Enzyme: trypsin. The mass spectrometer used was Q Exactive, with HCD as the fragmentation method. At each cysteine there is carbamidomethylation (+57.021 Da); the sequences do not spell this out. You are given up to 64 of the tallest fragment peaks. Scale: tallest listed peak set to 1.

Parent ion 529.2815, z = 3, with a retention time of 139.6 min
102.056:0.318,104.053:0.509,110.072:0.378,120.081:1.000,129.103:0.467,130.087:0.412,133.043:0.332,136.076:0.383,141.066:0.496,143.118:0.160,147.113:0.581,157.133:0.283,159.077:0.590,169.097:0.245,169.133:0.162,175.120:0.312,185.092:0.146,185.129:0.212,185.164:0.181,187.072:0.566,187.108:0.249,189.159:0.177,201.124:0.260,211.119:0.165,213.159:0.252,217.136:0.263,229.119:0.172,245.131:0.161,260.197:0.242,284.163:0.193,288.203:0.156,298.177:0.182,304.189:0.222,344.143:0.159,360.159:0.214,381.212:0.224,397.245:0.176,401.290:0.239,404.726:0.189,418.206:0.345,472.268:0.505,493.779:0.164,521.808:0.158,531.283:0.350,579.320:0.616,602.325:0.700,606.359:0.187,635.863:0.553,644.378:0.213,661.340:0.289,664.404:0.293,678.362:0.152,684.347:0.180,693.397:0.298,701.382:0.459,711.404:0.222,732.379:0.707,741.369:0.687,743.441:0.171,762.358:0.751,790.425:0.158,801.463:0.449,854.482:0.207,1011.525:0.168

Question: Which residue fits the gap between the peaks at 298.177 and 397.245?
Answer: The separation is 99.068, consistent with valine (V) at residue mass 99.068.

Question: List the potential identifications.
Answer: TPVVVGSALCALQDR, probability 99%

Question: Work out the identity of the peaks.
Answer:
ion	m/z
immonium C(cam)	133.04
y1	175.12
b3	298.18
b4	397.25
y3	418.21
y4	531.28
y5	602.33
b8-H2O	693.40
b8	711.40
y6	762.36

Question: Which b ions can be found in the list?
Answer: b3, b4 and b8.

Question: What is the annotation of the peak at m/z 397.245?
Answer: Peak at m/z 397.245, assigned b4: the first 4 residues (TPVV), charge 1+.

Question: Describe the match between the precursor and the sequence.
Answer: That is an error of -4.2 ppm, since the calculated m/z is 529.2837.

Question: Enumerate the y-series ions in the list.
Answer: y1, y3, y4, y5 and y6.